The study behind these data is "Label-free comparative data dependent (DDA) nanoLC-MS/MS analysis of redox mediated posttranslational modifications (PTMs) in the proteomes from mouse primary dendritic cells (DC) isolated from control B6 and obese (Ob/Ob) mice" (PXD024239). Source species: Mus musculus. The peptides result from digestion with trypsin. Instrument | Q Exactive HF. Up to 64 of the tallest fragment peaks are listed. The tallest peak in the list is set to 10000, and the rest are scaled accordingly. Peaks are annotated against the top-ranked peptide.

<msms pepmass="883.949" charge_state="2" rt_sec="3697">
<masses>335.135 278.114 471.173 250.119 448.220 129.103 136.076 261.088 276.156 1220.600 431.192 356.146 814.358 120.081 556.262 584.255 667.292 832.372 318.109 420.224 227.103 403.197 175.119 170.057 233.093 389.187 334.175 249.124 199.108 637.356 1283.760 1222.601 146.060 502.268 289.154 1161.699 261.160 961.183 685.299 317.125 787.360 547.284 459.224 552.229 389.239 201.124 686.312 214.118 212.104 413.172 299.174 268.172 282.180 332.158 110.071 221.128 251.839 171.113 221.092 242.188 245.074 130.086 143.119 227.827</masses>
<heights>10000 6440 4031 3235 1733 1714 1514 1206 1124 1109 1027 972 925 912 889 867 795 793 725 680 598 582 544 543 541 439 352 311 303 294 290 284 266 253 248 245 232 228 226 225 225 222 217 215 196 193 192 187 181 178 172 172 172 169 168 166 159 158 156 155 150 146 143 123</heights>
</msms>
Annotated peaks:
276.156 y_2
389.239 y_3
637.356 y_5
1220.600 y_10
278.114 b_2
335.135 b_3
448.220 b_4
547.284 b_5
261.088 b_2-17
317.125 b_3-18
318.109 b_3-17
431.192 b_4-17
250.119 a_2
420.224 a_4
143.119 int(GL-28)
171.113 int(GL)
199.108 int(PE-28)
221.092 int(YG)
221.128 int(TF-28)
227.103 int(PE)
242.188 int(IK)
249.124 int(TF)
261.160 int(FI)
334.175 int(YGL)
356.146 int(PEE)
471.173 int(PEED)
584.255 int(PEEDI)
120.081 F immonium
136.076 Y immonium
Interpretation: NYGLVPEEDITFIKE (prob. 99%)
PTMs: none | Theoretical neutral mass: 1765.8774 Da | Explained intensity: 75% | Source protein: Deoxynucleoside triphosphate triphosphohydrolase SAMHD1 (Samhd1, Q60710) | Residues: 288-302 | Species: Mus musculus | Observed mass: 1765.883 Da | Termini: one end was not made by the enzyme